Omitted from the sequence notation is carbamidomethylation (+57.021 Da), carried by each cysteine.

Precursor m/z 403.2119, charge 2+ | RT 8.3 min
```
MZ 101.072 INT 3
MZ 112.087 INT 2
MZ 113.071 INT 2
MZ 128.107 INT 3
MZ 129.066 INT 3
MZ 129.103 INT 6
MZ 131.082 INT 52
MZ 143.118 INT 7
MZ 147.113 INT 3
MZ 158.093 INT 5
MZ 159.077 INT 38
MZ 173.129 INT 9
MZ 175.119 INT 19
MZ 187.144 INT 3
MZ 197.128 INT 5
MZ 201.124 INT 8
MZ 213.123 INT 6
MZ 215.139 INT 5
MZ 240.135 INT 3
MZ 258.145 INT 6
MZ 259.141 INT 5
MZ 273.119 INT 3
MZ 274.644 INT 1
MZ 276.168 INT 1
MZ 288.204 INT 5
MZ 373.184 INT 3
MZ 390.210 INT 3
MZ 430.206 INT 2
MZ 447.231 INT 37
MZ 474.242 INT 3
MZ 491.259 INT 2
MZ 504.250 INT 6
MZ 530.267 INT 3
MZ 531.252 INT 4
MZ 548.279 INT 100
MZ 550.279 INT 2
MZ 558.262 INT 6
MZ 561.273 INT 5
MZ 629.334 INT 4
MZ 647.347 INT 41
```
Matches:
#1 SAVTGNTR (0.99)
Modified residues: none
Formula: C31H56N12O13
Theoretical neutral mass: 804.4090 Da
Share of listed intensity explained: 82%
Backbone bonds with an ion: 6 of 7
Neutral mass: 804.409 Da
Residues the ladder does not order: S1-A2
Assignments: 175.119 = y1 | 276.168 = y2 | 390.210 = y3 | 447.231 = y4 | 548.279 = y5 | 274.644 = y5^2+ | 647.347 = y6 | 159.077 = b2 | 258.145 = b3 | 158.093 = y1-NH3 | 259.141 = y2-NH3 | 373.184 = y3-NH3 | 430.206 = y4-NH3 | 531.252 = y5-NH3 | 629.334 = y6-H2O | 240.135 = b3-H2O | 131.082 = a2 | 173.129 = internal VT-CO | 201.124 = internal VT | 273.119 = internal TGN | 112.087 = imm. R-NH3

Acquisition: Digested with trypsin. Mass spectrometer Q Exactive, fragmentation HCD.